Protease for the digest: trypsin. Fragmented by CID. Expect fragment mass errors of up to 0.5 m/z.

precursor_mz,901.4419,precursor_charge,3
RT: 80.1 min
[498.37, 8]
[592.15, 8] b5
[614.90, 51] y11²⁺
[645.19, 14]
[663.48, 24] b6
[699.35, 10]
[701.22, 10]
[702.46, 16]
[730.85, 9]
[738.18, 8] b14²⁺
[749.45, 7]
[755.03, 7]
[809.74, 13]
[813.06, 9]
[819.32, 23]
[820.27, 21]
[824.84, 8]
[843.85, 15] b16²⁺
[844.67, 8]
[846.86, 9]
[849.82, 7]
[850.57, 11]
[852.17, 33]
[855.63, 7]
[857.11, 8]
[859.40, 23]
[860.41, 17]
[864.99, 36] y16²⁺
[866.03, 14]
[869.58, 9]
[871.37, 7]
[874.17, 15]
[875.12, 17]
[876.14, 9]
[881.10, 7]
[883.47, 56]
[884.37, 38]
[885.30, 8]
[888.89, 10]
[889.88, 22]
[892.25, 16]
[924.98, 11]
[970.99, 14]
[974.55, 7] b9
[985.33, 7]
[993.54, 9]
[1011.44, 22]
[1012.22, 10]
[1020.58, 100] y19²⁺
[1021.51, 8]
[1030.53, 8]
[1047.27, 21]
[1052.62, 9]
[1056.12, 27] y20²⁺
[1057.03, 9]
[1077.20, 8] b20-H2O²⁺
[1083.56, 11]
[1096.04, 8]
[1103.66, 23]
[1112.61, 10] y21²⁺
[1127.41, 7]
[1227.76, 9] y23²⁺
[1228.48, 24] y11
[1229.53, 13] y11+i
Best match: FTMVLAPTLNLDGTPDTGYYTQAGR
Confidence in the match: 0.90
Alternative assignments: none in contention
Chemical formula: C120H184N30O39S | Calculated mass: 2701.3058 Da | Measured neutral mass: 2701.304 Da | Stretches of unproven order: F1-T2, M3-V4, P7-L9, N10-T14, P15-D16, T17-R25